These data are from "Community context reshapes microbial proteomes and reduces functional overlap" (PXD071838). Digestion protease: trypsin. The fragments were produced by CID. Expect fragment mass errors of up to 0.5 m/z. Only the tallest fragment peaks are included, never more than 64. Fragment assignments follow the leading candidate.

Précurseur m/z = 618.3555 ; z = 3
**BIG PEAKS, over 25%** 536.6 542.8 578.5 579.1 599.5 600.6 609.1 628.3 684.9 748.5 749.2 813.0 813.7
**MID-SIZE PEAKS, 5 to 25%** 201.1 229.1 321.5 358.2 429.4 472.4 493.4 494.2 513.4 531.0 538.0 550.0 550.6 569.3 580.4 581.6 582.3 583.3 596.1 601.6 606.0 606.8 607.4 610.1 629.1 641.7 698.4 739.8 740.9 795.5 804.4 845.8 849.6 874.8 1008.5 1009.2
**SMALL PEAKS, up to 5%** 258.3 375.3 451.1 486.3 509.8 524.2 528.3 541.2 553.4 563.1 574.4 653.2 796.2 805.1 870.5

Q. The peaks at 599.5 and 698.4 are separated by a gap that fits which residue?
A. Difference 98.9, in line with valine (V) (residue mass 99.1).

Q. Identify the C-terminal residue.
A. Arginine (R).

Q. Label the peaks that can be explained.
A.
684.9: y12++
578.5: y10++
813.0: y14++
748.5: y13++
628.3: y11++
599.5: b5
542.8: y14+++
641.7: y5
580.4: y15+++
229.1: b2
493.4: y8++
739.8: y13-H2O++ or y6-NH3
698.4: b6
513.4: y4
358.2: b3
486.3: b4

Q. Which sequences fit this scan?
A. DLEQIVGLQTDKPLKR
Estimated probability: 99%